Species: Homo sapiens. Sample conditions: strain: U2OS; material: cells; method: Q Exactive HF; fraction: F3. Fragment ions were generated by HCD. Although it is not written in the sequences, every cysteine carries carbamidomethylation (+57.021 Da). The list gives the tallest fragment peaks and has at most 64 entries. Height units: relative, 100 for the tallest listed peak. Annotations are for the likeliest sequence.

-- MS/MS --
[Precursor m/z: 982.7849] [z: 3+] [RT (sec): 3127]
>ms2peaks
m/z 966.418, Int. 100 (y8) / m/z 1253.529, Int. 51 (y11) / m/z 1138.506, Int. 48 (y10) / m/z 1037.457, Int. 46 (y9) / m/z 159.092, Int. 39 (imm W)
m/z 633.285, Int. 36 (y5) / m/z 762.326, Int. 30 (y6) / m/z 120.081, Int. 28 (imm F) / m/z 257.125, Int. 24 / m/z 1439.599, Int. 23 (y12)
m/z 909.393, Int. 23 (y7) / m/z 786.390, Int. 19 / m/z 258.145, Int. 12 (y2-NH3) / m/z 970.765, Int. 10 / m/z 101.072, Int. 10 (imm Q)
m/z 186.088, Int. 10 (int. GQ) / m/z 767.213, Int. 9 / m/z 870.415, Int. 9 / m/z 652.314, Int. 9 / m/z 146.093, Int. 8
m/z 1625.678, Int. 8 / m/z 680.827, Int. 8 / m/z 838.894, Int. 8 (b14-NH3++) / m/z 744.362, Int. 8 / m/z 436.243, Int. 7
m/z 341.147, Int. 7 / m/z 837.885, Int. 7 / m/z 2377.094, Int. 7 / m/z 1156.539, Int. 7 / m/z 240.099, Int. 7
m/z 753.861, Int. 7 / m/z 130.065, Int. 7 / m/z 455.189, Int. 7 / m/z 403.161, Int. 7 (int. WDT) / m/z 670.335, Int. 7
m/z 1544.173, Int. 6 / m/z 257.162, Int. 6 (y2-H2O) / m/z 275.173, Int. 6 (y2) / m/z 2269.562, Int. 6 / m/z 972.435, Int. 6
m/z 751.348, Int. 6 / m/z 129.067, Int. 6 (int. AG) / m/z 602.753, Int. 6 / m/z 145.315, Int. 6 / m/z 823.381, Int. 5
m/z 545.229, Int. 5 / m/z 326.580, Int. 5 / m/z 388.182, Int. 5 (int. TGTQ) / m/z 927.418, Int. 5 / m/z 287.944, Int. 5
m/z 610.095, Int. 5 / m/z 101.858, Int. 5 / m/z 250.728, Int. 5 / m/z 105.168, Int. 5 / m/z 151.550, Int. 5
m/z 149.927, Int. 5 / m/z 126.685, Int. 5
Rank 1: SETRKWTGTQFGQWDTAGFENEDQK
Certainty: fairly high, 90%
Modifications: none | Formula: C128H184N36O45 | Error: +3.8 ppm | Share of listed intensity explained: 64% | Protein: Lysine-rich nucleolar protein 1 (KNOP1, Q1ED39) | Organism: Homo sapiens | Measured neutral mass: 2945.333 Da